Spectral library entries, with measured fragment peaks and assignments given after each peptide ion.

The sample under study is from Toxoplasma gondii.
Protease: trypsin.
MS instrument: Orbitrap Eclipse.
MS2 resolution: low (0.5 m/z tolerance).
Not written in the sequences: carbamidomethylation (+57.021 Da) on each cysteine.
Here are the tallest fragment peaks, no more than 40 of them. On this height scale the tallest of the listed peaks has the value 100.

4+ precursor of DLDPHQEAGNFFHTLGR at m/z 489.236
110.03 / 21 "imm. H"
120.10 / 54 "imm. F"
129.10 / 9
175.16 / 11 "y1"
183.10 / 12
187.15 / 9
201.12 / 100 "a2"
229.21 / 13 "b2"
233.16 / 21
235.20 / 24
261.17 / 9
263.15 / 9
288.21 / 18
292.25 / 16 "y5 2+"
345.21 / 10 "y3"
446.32 / 30 "y4"
447.40 / 10 "y4 iso1"
462.62 / 9
480.22 / 9
486.37 / 24
499.46 / 12
505.52 / 75 "y13 3+"
508.58 / 13
524.87 / 13 "y9 2+"
531.91 / 17
537.75 / 41
538.47 / 27
560.53 / 14 "y10 2+"
583.45 / 34 "y5"
584.38 / 11 "y5 iso1"
617.48 / 14
625.19 / 12 "y11 2+"
672.09 / 10
680.24 / 33
680.88 / 12
688.84 / 9 "y12 2+"
718.52 / 39
730.48 / 18 "y6"
731.44 / 9 "y6 iso1"
757.49 / 15 "y13 2+"
Confidence: 99%

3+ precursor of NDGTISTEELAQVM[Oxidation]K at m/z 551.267
101.96 / 29
120.00 / 39
128.97 / 26
129.97 / 30
135.98 / 30
147.12 / 33 "y1"
187.12 / 22
199.14 / 27
230.12 / 30 "b2"
294.21 / 23 "y2"
393.33 / 31 "y3"
404.35 / 22
440.35 / 27
457.35 / 21
458.45 / 23
467.38 / 21
476.35 / 25
483.18 / 27
484.05 / 23
484.90 / 27
495.59 / 23
497.37 / 27
504.34 / 27 "y4-NH3"
521.38 / 34 "y4"
522.32 / 22
528.44 / 33
529.43 / 21
531.30 / 26
533.54 / 35
542.52 / 48
592.36 / 100 "y5"
593.41 / 38 "y5 iso1"
595.95 / 35
600.52 / 24
631.47 / 28
705.44 / 43 "y6"
730.53 / 39
834.54 / 29 "y7"
877.57 / 41
947.56 / 29 "b9"
Confidence: 99%

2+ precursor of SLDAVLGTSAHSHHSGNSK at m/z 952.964
173.10 / 6 "a2"
175.18 / 29
259.14 / 12
260.17 / 8
276.23 / 45
277.15 / 14
316.13 / 13 "b3"
370.26 / 7 "b4-NH3"
387.24 / 18 "b4"
388.22 / 14
389.14 / 7
459.27 / 11
460.29 / 12
477.21 / 8
492.33 / 6 "y5"
530.29 / 8
531.25 / 12 "y10 2+"
537.36 / 6
548.33 / 8
549.27 / 9
629.34 / 7 "y6"
677.15 / 6
694.35 / 12
695.47 / 32
710.42 / 9 "y14 2+"
780.18 / 7
785.02 / 10
824.59 / 18
853.51 / 9 "y8"
889.55 / 8
909.61 / 14 "y18 2+"
935.53 / 100
936.58 / 26
944.45 / 14
955.66 / 14
1064.30 / 14
1306.76 / 12 "y13"
1307.78 / 6 "y13 iso1"
1419.83 / 6 "y14"
1420.80 / 8
Confidence: 99%

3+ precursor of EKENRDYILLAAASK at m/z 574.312
129.07 / 83
159.04 / 35
175.13 / 31
199.12 / 32
234.16 / 45 "y2"
240.10 / 39
305.28 / 29 "y3"
376.24 / 44 "y4"
377.98 / 44
399.60 / 26
401.39 / 30
435.75 / 34
445.43 / 32
446.24 / 29
447.29 / 60 "y5"
501.82 / 50
502.46 / 69
511.04 / 43
515.72 / 66
516.80 / 30
524.91 / 57 "b8 2+"
549.70 / 35
551.81 / 43
558.52 / 54
560.42 / 100 "y6"
568.30 / 38 "prec-H2O 3+"
600.40 / 35
614.59 / 33
667.95 / 33 "y12 2+"
673.45 / 88 "y7 or b11 2+"
674.48 / 71
704.78 / 32
709.16 / 30 "b12 2+"
732.67 / 57 "y13 2+"
786.58 / 26 "y8"
889.58 / 66
890.62 / 54
891.51 / 32
917.58 / 45
1030.48 / 28 "b8-H2O"
Confidence: 99%

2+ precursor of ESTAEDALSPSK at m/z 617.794
120.11 / 24
129.09 / 38 "y1-H2O"
147.16 / 19 "y1"
171.17 / 18
173.13 / 18
175.11 / 60
185.17 / 20
204.14 / 21
209.20 / 18
300.20 / 32 "b3-H2O"
331.26 / 63 "y3"
346.29 / 23
371.31 / 27 "b4-H2O"
374.10 / 21
375.22 / 24
388.31 / 38
406.24 / 100
415.28 / 27
418.24 / 50 "y4"
472.37 / 19
519.51 / 25
531.44 / 23 "y5"
540.65 / 20
541.47 / 19
553.31 / 18 "y11 2+"
562.26 / 23
577.58 / 17
585.67 / 34
586.42 / 35
599.29 / 26
600.38 / 30
602.38 / 28 "y6"
609.11 / 27 "prec-H2O 2+"
717.46 / 48 "y7"
799.50 / 24 "b8-H2O"
846.50 / 41 "y8"
847.50 / 23 "y8 iso1"
860.53 / 34
917.58 / 26 "y9"
1018.64 / 20 "y10"
Confidence: 99%